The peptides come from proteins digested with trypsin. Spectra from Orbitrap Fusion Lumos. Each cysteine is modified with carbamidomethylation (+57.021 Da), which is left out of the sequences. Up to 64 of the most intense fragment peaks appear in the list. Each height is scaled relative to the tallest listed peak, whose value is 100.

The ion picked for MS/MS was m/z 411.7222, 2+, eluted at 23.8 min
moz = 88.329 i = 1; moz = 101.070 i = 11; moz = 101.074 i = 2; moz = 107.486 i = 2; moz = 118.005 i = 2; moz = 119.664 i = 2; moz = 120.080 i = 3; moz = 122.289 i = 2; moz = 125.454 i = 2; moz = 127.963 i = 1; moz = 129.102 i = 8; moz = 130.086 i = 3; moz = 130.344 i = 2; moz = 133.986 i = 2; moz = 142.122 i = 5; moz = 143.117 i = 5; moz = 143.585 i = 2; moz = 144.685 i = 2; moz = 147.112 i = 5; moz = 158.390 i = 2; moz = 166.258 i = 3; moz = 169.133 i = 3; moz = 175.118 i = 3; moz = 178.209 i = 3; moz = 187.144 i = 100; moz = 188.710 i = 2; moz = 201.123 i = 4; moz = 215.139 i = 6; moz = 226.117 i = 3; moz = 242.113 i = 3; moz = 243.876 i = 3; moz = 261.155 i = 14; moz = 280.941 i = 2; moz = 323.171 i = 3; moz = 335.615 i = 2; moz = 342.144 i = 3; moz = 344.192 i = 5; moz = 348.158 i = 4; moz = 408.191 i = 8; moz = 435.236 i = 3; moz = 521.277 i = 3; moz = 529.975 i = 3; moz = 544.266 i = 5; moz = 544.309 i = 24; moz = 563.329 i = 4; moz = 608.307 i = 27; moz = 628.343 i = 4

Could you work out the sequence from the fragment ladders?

The precursor ion (m/z 411.7222, charge 2+) has a neutral mass of 821.430 Da.

Start at 19.018 (water plus a proton) and follow the y series from the C-terminus:
y1 147.112: +128.094 = K
y2 261.155: +114.043 = N
y3 408.191: +147.036 = M(+15.99)
y4 521.277: +113.086 = L/I
y5 608.307: +87.030 = S
Intact peptide (MH+) less the final y ion: 214.13 = tentatively L/I + T, order unknown

Sequence with mass gaps: [gap 214.13]SLM(+15.99)NK. Each L may be isoleucine.

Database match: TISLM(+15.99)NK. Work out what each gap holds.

214.13: TI, 214.132 by calculation
Whole peptide: calculated 821.432 Da, measured 821.430.

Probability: 0.99
Assigned peaks: 129.102 [y1-H2O]; 130.086 [y1-NH3]; 147.112 [y1]; 187.144 [a2]; 201.123 [IS internal]; 215.139 [b2]; 261.155 [y2]; 344.192 [y3-CH4SO]; 348.158 [SLM(+15.99) internal]; 408.191 [y3]; 521.277 [y4]; 544.309 [y5-CH4SO]; 608.307 [y5]